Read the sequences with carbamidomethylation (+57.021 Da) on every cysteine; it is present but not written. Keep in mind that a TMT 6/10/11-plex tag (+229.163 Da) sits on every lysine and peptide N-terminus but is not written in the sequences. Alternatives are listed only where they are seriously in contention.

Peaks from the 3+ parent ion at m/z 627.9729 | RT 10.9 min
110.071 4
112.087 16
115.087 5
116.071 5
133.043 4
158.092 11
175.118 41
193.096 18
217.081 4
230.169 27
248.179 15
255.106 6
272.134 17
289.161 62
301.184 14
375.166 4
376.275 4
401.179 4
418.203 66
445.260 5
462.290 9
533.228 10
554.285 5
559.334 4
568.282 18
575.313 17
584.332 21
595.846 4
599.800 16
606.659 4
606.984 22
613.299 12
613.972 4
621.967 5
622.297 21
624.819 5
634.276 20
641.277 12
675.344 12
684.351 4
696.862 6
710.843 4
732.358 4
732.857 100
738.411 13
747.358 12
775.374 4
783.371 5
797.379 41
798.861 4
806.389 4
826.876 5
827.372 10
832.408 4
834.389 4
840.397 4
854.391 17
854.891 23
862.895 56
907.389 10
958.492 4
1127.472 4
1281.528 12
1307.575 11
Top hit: no reliable match
Measured neutral mass: 1880.897 Da

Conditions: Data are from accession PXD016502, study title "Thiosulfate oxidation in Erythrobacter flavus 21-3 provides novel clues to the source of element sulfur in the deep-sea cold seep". Material from Qipengyuania flava was analysed. Recorded for this sample: strain: 21-3; genome: CP032228; material: cells; genotype: wild type; medium: 2216E marine broth in artificial seawater. Peptides were generated by digestion with trypsin. These are HCD spectra acquired on Q Exactive Plus.